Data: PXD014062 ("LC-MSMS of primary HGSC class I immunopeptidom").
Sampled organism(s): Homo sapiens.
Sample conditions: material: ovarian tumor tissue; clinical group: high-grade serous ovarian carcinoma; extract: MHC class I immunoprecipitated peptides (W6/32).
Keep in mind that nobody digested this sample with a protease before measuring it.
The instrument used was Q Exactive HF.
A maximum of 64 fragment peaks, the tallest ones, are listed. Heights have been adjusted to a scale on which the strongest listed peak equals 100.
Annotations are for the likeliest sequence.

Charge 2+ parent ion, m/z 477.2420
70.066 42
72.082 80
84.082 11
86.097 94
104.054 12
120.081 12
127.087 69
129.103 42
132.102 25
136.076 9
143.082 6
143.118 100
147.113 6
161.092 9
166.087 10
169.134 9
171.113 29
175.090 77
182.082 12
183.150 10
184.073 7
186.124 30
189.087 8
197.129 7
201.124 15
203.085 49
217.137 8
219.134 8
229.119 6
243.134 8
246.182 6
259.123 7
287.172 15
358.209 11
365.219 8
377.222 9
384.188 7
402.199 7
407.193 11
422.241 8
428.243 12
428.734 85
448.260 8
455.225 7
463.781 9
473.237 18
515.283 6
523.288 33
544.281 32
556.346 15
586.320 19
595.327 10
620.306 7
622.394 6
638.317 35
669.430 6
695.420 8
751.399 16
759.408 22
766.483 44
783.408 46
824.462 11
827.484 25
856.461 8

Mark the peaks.
84.082: immonium K-NH3
86.097: immonium L/I
104.054: immonium M
120.081: immonium F
166.087: y1
175.090: a2
203.085: b2
287.172: int TGK
358.209: int TGKA
365.219: y3
402.199: int DTGK
422.241: y4
523.288: y5
620.306: y6-H2O
638.317: y6
751.399: y7

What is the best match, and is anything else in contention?
AMIDTGKAF (prob. 0.99)
Apparently also in the isolation window: AVSTFAMVK, 2+, precursor 477.26. Ions: y1 147.113, b2 171.113, y2 246.182, y3 377.222, y4 448.260, y5 595.327, y7 783.408